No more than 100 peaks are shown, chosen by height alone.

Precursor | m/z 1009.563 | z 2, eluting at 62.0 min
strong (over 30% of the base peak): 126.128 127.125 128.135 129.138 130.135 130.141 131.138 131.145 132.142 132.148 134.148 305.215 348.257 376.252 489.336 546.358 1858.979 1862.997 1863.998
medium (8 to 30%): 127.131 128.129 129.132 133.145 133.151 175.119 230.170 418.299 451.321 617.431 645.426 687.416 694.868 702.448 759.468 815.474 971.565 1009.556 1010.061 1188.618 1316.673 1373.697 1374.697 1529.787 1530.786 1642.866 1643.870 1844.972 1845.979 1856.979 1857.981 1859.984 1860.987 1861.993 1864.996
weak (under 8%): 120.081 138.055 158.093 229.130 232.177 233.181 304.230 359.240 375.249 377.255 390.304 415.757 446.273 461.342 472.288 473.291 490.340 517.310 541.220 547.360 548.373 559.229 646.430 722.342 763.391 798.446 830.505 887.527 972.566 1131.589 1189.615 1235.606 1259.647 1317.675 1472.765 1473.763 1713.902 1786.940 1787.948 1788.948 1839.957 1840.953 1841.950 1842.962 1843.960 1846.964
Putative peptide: [TMTpro]-ALGVGGAGC[Carbamidomethyl]GVQGLASLAR
Match confidence: 99%
Modifications: a TMTpro tag on the N-terminus and carbamidomethylation on C9
Calculated mass: 2017.1063 Da
Explained intensity: 78%
Protein: F-box protein 41 (Fbxo41, A0A0G2K9A9)
Species: Rattus norvegicus
Neutral mass: 2017.111 Da
Peak identities:
mz,ion
376.252,b1
130.141,reporter ion
128.135,reporter ion
131.145,reporter ion
132.142,reporter ion
134.148,reporter ion
127.125,reporter ion
546.358,b3
131.138,reporter ion
130.135,reporter ion
132.148,reporter ion
126.128,reporter ion
348.257,a1
489.336,b2
129.138,reporter ion
305.215,cleaved tag
129.132,reporter ion
1529.787,y17
1373.697,y15
133.145,reporter ion
127.131,reporter ion
645.426,b4
128.129,reporter ion
1642.866,y18
1374.697,y15 M+1
133.151,reporter ion
175.119,y1
1530.786,y17 M+1
759.468,b6
687.416,y7
617.431,a4
971.565,y10
1188.618,y12
1009.556,precursor++
1643.870,y18 M+1
702.448,b5
1316.673,y14
1010.061,precursor++ M+1
815.474,y8
517.310,y5
377.255,b1 M+1
830.505,b7
887.527,b8
1317.675,y14 M+1
446.273,y4
229.130,y2-NH3
158.093,y1-NH3
1472.765,y16
461.342,a2
1473.763,y16 M+1
1259.647,y13
972.566,y10 M+1
359.240,y3
1189.615,y12 M+1
798.446,y8-NH3
490.340,b2 M+1
547.360,b3 M+1
646.430,b4 M+1
1131.589,y11

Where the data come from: Species of origin: Rattus norvegicus. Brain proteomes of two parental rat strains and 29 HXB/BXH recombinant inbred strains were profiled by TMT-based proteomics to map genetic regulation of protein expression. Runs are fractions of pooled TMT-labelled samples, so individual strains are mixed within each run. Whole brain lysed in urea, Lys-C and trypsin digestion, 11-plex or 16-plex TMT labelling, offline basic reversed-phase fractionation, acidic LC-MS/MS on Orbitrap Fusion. Proteolysis: trypsin. Mass spectrometer Orbitrap Fusion, fragmentation HCD.